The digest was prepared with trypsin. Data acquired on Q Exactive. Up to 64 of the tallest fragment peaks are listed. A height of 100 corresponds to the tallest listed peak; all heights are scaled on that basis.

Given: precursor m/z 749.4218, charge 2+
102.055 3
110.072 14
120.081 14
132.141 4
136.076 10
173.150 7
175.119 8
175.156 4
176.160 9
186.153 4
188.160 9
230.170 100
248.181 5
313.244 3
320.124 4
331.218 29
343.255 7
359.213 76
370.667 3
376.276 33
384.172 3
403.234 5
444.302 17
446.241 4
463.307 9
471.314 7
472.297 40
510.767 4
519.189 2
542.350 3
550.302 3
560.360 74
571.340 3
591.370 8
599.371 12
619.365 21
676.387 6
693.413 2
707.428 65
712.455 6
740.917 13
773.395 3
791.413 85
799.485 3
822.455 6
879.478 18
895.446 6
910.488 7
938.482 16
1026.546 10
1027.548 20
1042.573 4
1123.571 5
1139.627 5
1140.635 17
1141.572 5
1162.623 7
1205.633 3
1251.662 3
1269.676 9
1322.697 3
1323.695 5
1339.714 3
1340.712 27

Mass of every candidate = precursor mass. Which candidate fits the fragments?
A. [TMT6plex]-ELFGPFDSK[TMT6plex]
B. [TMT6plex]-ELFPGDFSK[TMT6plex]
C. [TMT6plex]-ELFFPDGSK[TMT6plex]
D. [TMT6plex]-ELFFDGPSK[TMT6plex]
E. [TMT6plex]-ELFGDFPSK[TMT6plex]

Option E.

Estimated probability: 99%
Matched peaks:
  102.055 imm E
  120.081 imm F
  230.170 cleaved tag
  320.124 int(FGD)
  331.218 a1+
  359.213 b1+
  376.276 y1+
  444.302 a2+
  463.307 y2+
  472.297 b2+
  542.350 y3-H2O+
  560.360 y3+
  591.370 a3+
  619.365 b3+
  676.387 b4+
  707.428 y4+
  791.413 b5+
  822.455 y5+
  879.478 y6+
  910.488 a6+
  938.482 b6+
  1026.546 y7+
  1139.627 y8+